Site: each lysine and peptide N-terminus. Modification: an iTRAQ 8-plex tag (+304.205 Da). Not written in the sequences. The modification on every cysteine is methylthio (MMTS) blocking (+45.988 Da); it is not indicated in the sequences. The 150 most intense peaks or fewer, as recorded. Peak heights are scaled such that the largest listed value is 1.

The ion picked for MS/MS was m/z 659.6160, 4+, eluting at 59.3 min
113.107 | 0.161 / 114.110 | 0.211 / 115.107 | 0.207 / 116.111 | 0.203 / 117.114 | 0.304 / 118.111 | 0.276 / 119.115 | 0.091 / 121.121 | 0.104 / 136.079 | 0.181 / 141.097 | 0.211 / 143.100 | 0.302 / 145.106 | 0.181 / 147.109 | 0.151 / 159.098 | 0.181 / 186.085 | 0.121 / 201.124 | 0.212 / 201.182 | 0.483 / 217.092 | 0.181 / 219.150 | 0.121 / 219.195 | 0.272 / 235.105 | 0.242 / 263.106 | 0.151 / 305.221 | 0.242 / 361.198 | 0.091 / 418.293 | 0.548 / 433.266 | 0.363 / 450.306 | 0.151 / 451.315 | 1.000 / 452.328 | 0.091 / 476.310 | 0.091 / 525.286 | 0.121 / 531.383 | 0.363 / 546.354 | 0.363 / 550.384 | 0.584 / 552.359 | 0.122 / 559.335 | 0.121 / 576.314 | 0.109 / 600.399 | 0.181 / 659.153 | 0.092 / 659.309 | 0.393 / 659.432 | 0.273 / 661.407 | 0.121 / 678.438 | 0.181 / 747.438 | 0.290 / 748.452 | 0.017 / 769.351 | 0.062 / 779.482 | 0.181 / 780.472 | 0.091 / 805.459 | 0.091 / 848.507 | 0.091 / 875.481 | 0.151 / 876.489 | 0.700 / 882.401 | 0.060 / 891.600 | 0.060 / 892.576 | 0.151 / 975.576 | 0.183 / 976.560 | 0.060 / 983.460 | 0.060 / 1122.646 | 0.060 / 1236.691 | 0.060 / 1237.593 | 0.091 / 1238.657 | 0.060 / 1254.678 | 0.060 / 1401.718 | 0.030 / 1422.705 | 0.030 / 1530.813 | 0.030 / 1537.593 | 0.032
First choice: LLSEEVFDFSSGQITQVK, probability 99%
Molecular formula: C105[13C]14H191N27[15N]2O37
Precursor error: -0.6 ppm
Matched intensity: 52%
Bond coverage: 11 of 17
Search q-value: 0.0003
Taxon: Homo sapiens
Measured neutral mass: 2634.435 Da
Stretches of unproven order: S3-E4, D8-Q13
Ions assigned:
451.315 → y1
550.384 → y2
678.438 → y3
779.482 → y4
892.576 → y5
418.293 → b1
531.383 → b2
747.438 → b4
876.489 → b5
975.576 → b6
1122.646 → b7
661.407 → y3-NH3
600.399 → b3-H2O
186.085 → int. GQ
201.124 → int. LS
235.105 → int. FS
113.107 → tag reporter
114.110 → tag reporter
115.107 → tag reporter
116.111 → tag reporter
117.114 → tag reporter
118.111 → tag reporter
119.115 → tag reporter
121.121 → tag reporter

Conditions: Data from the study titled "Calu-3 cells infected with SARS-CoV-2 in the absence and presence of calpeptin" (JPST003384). Taxon: Homo sapiens. Experimental condition: strain: Calu-3; material: cells. Digest: trypsin. Spectrometer: TripleTOF 5600.